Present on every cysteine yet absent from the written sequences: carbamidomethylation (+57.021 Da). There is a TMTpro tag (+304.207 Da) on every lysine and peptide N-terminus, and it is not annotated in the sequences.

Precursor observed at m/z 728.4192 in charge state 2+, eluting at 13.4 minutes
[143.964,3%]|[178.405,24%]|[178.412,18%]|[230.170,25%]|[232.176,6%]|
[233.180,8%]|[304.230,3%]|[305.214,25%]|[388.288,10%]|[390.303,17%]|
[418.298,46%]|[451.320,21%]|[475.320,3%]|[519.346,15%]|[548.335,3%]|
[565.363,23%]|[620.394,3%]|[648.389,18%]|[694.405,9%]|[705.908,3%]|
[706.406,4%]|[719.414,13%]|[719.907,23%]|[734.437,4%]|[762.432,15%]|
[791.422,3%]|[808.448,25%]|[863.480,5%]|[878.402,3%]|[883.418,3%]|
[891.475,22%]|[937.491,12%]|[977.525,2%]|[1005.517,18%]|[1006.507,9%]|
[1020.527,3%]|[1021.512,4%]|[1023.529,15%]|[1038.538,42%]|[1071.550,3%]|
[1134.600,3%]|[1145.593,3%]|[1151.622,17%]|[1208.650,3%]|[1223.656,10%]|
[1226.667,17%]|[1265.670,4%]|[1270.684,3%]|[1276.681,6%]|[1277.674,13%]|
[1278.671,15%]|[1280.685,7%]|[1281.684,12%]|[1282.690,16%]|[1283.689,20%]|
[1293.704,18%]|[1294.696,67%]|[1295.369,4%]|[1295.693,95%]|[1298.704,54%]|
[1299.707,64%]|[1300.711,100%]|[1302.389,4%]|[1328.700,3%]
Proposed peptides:
  LTENENK, 0.99
Mods: only the fixed ones | Molecular formula: C50[13C]14H108N12[15N]4O21 | Precursor error: +0.9 ppm | Intensity explained: 35% | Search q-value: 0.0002 | Protein: Protocadherin Fat 1 (FAT1, Q14517) | Protein's organism: Homo sapiens
Ion assignments: 451.32 y1, 565.36 y2, 694.41 y3, 808.45 y4, 937.49 y5, 1038.54 y6, 418.30 b1, 519.35 b2, 648.39 b3, 762.43 b4, 891.48 b5, 1005.52 b6, 548.34 y2-NH3, 791.42 y4-NH3, 1020.53 y6-H2O, 1021.51 y6-NH3, 390.30 a1, 620.39 a3, 734.44 a4, 863.48 a5, 977.53 a6, 719.41 prec-H2O++, 719.91 prec-NH3++, 305.21 cleaved tag

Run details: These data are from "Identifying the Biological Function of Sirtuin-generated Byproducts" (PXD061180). The sample was sourced from Homo sapiens. Experimental condition: strain: HCT116; material: cell lysate; extract: soluble fraction after 48-58 °C heat gradient; multiplexed treatments: water control, O-acetyl-ADP-ribose, ADP-ribose, nicotinamide, NAD, AMP (1 mM each). Proteolysis was carried out with trypsin. Fragment spectra were generated by HCD and measured on Orbitrap Fusion Lumos.